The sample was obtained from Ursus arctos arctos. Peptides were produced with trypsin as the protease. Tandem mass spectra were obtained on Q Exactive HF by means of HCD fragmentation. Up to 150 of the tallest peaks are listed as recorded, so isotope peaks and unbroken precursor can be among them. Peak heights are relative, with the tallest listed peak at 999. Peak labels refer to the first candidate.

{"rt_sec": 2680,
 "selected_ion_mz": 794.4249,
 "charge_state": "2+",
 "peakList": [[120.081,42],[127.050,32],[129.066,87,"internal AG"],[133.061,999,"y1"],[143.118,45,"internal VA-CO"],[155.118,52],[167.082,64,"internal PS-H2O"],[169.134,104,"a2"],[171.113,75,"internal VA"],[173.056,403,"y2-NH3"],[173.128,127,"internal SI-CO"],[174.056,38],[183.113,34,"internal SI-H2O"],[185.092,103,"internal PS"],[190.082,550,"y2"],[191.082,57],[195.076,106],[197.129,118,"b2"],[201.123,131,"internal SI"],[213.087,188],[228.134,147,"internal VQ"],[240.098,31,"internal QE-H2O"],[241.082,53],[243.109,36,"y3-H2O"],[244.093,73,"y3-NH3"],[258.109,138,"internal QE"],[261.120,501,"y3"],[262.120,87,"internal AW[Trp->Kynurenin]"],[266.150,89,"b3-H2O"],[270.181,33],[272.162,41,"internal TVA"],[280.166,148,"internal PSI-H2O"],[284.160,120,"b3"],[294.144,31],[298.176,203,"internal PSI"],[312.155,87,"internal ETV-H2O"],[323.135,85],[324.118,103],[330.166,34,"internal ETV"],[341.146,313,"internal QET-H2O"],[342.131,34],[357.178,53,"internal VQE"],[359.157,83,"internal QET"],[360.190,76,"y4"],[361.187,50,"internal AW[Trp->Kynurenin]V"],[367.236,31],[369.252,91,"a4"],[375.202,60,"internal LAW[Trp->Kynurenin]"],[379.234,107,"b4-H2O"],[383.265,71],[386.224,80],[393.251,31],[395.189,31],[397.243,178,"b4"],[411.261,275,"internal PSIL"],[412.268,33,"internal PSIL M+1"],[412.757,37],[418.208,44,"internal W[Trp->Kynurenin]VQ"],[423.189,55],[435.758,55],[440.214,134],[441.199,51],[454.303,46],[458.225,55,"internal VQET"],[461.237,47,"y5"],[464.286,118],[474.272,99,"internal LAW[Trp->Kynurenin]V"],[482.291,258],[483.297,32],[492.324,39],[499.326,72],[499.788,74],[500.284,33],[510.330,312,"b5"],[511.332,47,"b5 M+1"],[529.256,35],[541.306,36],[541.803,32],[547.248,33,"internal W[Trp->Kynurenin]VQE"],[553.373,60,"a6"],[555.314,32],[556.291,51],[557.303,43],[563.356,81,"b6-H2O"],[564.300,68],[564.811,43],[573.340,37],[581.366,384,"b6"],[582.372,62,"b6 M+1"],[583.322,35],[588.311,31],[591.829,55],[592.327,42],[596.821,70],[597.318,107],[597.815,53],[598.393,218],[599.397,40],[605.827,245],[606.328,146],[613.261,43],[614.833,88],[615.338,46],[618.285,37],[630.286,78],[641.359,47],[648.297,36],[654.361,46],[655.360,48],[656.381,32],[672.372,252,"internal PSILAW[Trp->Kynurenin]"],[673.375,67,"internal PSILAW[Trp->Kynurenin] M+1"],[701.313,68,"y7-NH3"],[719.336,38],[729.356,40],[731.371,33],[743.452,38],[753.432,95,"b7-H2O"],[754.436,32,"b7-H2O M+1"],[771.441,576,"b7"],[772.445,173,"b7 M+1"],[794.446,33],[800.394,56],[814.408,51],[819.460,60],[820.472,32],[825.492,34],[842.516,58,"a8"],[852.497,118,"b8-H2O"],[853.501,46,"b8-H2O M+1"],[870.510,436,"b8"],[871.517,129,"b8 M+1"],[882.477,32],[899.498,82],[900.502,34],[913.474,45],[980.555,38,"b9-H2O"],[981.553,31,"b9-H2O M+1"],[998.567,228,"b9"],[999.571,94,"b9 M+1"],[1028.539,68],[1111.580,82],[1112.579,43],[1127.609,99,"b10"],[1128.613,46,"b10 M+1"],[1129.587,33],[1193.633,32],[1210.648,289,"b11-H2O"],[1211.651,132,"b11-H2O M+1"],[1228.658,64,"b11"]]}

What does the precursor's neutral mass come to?
First m/z − 1.00728, then × 2: 1586.835 Da.

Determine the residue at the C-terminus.
Residue: asparagine (N).

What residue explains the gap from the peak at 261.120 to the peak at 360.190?
A difference of 99.070 is observed; it matches valine (V), residue mass 99.068.

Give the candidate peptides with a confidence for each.
VPSILAW[Trp->Kynurenin]VQETVAGN (0.90)

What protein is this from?
Haptoglobin (A0A452S2W8, Ursus americanus), residues 332 to 346 (other genes whose proteins hold it: 1).